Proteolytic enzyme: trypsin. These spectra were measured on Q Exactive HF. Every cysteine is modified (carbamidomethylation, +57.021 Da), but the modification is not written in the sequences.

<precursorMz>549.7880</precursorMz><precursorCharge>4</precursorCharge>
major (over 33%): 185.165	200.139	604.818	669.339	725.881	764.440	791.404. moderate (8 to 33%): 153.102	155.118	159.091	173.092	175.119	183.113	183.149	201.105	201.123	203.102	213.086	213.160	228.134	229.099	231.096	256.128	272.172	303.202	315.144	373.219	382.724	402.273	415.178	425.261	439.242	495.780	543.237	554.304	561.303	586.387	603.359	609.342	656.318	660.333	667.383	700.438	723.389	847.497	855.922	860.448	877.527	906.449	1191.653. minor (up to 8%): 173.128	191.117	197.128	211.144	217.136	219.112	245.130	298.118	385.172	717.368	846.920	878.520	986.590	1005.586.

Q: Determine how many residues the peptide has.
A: Its length is 19 residues.

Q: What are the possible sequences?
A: VITATEMLESMIHNPRPTR
Probability: 0.99

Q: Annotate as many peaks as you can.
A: 185.165 = a2, 669.339 = y11++, 725.881 = y12++, 604.818 = y10++, 791.404 = y13++, 175.119 = y1, 906.449 = y15++, 439.242 = y7++, 855.922 = y14++, 660.333 = y11-H2O++, 213.160 = b2, 561.303 = y9++, 373.219 = y3, 609.342 = y5-NH3, 723.389 = y6-NH3, 495.780 = y8++, 860.448 = y7-NH3, 846.920 = y14-H2O++, 717.368 = y12-NH3++